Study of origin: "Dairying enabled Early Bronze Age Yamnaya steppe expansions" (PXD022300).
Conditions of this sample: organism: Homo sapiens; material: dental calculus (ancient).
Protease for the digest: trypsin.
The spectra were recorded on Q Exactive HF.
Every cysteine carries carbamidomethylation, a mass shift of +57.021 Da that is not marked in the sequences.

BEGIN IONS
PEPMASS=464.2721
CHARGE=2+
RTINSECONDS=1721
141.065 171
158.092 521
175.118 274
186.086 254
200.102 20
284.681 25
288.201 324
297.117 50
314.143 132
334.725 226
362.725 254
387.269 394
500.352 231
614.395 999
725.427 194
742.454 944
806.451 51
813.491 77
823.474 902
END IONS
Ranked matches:
1. NAQNLVLR (very strong)
Modified residues: none
Molecular formula: C39H70N14O12
Error: -0.1 ppm
Cleavages seen: 7 of 7
Order taken from the database: none
Annotated peaks: 158.092 (a2) | 175.118 (y1) | 186.086 (b2) | 200.102 (int. AQ) | 288.201 (y2) | 297.117 (b3-NH3) | 314.143 (b3) | 387.269 (y3) | 500.352 (y4) | 614.395 (y5) | 725.427 (y6-NH3) | 742.454 (y6) | 813.491 (y7)